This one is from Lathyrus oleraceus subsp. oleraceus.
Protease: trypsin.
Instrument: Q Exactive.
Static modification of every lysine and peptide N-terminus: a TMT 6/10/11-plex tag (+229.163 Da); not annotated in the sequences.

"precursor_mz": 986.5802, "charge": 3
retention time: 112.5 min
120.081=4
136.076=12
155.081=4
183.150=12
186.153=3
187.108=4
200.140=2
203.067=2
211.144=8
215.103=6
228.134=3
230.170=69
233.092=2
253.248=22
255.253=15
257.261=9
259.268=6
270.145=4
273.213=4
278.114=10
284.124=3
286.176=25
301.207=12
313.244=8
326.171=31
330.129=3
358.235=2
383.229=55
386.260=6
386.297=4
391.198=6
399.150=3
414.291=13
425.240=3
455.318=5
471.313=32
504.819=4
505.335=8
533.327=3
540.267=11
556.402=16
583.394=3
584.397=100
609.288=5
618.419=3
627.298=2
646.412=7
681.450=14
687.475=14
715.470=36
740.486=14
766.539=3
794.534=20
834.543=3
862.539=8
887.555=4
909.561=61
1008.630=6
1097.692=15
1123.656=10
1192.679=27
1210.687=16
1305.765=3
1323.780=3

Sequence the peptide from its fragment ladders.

With a charge of 3+, the precursor at m/z 986.5802 amounts to 2956.719 Da as a neutral molecule.

y series, read from the C-terminus, starting from water plus a proton (19.018):
y ion 286.176: +267.158 = an unassigned stretch
y ion 383.229: +97.053 = P
y ion 740.486: +357.257 = K(+229.16)
y ion 887.555: +147.069 = F
y ion 1097.692: +210.137 = a gap that fits L/I + P (order open)
Mass difference, last y ion to MH+: 1860.03 = an unassigned stretch

b series | from N-terminus | start H+ (1.007):
b1 301.207: +300.200 = A with the terminal +229.16
b2 414.291: +113.084 = L/I
b3 471.313: +57.022 = G
b4 584.397: +113.084 = L/I
b5 681.450: +97.053 = P
b6 794.534: +113.084 = L/I
b7 909.561: +115.027 = D
b8 1008.630: +99.069 = V
b9 1123.656: +115.026 = D
b10 1210.687: +87.031 = S
b11 1323.780: +113.093 = L/I

Joining the ladders at b 1323.780 and y 1097.692: 537.26 = an unassigned stretch

What the steps support is ALGLPLDVDSL<gap 537.26><gap 210.137>FKP<gap 267.158>; they leave the rest open. L = Leu or Ile.

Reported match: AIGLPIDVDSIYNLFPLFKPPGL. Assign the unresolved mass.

YNLF weighs 537.259, for the gap of 537.26.
PL weighs 210.137, for the gap of 210.137.
PGL weighs 267.158, for the gap of 267.158.
The whole peptide comes to 2956.708 Da, against 2956.719 measured.

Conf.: 99%
Explained peaks: imm. F (120.08) | imm. Y (136.08) | internal PG (155.08) | internal LP-CO (183.15) | internal DV-CO (187.11) | internal NL-CO (200.14) | internal DS (203.07) | internal LP (211.14) | internal DV (215.10) | internal NL (228.13) | cleaved tag (230.17) | a1 (273.21) | internal YN (278.11) | y3 (286.18) | b1 (301.21) | internal PID (326.17) | internal DVD (330.13) | y4 (383.23) | a2 (386.30) | internal IYN (391.20) | b2 (414.29) | internal PIDV (425.24) | internal KP (455.32) | b3 (471.31) | internal FK (505.34) | internal PIDVD (540.27) | a4 (556.40) | b4 (584.40) | internal LFK (618.42) | internal PIDVDS (627.30) | b5 (681.45) | internal PLFK (715.47) | y5 (740.49) | a6 (766.54) | b6 (794.53) | y6 (887.56) | b7 (909.56) | b8 (1008.63) | y8 (1097.69) | b9 (1123.66) | b10-H2O (1192.68) | b10 (1210.69) | b11-H2O (1305.77) | b11 (1323.78)